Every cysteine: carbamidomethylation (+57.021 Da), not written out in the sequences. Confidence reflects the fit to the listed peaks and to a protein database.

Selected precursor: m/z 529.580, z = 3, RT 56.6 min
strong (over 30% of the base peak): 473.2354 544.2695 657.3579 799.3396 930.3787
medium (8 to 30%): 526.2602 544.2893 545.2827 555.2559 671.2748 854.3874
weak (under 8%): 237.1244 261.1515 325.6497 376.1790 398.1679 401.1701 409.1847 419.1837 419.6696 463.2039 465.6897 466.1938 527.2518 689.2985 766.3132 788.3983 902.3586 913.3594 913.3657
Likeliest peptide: DGVHFDQMIAPDNK, 0.99
Formula: C68H103N19O23S; Theoretical neutral mass: 1585.7195 Da; Bond coverage: 8 of 13; Observed mass: 1585.718 Da
Marked peaks:
b7 799.3396
y5 544.2695
y4 473.2354
b8 930.3787
y6 657.3579
b6 671.2748
y5-H2O 526.2602
b8-NH3 913.3594
b4 409.1847
y7 788.3983
internal APDN 398.1679
b8 2+ 465.6897
y2 261.1515
y5-NH3 527.2518
y3 376.1790
y4 2+ 237.1244

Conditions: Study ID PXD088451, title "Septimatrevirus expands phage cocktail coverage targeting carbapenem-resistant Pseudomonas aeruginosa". Proteins extracted in SDT buffer at 95°C, FASP digestion with trypsin, peptides extracted with formic acid/acetonitrile into PEG-preloaded vials; nanoLC (RSLC, 2-column, 108 min) DDA on timsTOF HT. Enzymatic digestion was performed using trypsin. Measurements were performed with timsTOF HT as the instrument.